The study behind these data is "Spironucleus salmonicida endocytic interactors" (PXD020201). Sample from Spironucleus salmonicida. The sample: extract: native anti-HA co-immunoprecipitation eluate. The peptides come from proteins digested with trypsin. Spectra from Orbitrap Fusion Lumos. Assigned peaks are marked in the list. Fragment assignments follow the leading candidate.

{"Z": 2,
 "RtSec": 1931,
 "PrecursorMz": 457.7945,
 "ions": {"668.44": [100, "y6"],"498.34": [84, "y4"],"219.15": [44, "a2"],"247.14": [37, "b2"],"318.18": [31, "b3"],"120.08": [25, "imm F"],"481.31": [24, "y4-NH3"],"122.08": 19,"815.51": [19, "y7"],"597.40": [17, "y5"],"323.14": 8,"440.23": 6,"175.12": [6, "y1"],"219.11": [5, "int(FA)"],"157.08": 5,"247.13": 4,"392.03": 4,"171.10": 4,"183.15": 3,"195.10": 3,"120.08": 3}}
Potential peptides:
1. VFAVPLLR (99%)
Modified residues: none
Elemental formula: C45H75N11O9
Calculated mass: 913.5749 Da
Measured neutral mass: 913.574 Da
Order taken from the database: P5-L7